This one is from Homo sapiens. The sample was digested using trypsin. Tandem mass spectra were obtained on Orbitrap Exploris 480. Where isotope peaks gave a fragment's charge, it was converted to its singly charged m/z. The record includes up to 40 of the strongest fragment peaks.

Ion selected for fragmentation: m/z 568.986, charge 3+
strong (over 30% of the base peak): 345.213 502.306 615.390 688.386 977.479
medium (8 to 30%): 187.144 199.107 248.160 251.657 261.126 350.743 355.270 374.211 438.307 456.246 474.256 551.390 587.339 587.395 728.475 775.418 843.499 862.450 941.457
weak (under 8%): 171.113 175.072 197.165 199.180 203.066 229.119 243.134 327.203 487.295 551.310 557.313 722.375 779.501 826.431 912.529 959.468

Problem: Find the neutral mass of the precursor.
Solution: Multiplying (m/z − 1.00728) by 3 gives a neutral mass of 1703.936 Da.

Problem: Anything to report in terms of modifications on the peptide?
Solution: Yes, it carries oxidation on M4.

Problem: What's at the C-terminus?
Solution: The residue is lysine (K).

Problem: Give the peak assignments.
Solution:
248.160 → y2
345.213 → y3
474.256 → y4
587.339 → y5
688.386 → y6
775.418 → y7
862.450 → y8
977.479 → y9
355.270 → b3
502.306 → b4
251.657 → b4 2+
615.390 → b5
728.475 → b6
843.499 → b7
327.203 → y3-H2O
456.246 → y4-H2O
229.119 → y4-NH3 2+
959.468 → y9-H2O
438.307 → b4-CH4SO
551.390 → b5-CH4SO
779.501 → b7-CH4SO
912.529 → b8-H2O
587.395 → a5
171.113 → internal PT-CO
175.072 → internal SS
199.107 → internal PT
203.066 → internal DS
243.134 → internal LE
261.126 → internal LM[+15.9949]
374.211 → internal LLM[+15.9949]
487.295 → internal LLM[+15.9949]L

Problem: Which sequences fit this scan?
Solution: KLLM[+15.9949]LIDSSTLEPTK
Confidence: confident

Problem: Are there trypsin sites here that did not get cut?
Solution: The peptide has 1, after K1.

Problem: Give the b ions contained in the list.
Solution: b3, b4, b5, b6 and b7.

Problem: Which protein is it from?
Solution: Serine-protein kinase ATM (ATM, Q13315), residues 926 to 940.